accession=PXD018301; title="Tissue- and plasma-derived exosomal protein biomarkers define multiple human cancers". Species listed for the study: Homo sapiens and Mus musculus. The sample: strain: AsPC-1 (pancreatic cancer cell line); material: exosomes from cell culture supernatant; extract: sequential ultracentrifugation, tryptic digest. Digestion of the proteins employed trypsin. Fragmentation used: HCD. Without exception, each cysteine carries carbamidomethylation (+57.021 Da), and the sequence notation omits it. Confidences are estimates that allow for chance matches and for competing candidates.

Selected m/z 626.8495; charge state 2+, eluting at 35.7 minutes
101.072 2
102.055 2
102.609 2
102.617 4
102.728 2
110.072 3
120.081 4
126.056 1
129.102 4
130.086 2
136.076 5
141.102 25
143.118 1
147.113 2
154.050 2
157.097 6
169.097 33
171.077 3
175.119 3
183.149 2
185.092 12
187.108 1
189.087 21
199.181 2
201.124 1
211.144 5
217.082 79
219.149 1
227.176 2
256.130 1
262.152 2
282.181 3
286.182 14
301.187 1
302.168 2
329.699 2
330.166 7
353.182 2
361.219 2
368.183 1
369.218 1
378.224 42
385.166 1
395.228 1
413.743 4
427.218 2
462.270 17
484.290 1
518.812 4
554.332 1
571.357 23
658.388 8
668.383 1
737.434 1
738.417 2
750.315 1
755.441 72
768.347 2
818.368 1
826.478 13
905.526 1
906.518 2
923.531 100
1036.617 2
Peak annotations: {"imm E": 102.055, "internal PA-CO": 141.102, "internal PS-CO": 157.097, "internal PA": 169.097, "y1": 175.119, "internal IP-CO": 183.149, "internal PS": 185.092, "internal VS": 187.108, "a2": 189.087, "internal IP": 211.144, "b2": 217.082, "internal APS": 256.130, "y2": 262.152, "internal IPA": 282.181, "a3": 302.168, "y6 2+": 329.699, "b3": 330.166, "internal PAPS": 353.182, "y3": 361.219, "y7-H2O 2+": 369.218, "y7 2+": 378.224, "internal PSPI": 395.228, "y8 2+": 413.743, "b4": 427.218, "y9 2+": 462.270, "y10 2+": 518.812, "y5-NH3": 554.332, "y5": 571.357, "y6": 658.388, "y7-H2O": 737.434, "y7-NH3": 738.417, "y7": 755.441, "y8": 826.478, "y9-H2O": 905.526, "y9": 923.531, "y10": 1036.617}
Ranked matches:
1. SEIPAPSPIVSR, 0.99
Formula: C55H93N15O18
Calculated mass: 1251.6823 Da
Precursor error: +1.7 ppm
Intensity explained: 88%
Cleavages seen: 9 of 11
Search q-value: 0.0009
Precursor neutral mass: 1251.684 Da
Order not fixed by the main ion series: S1-E2, P8-I9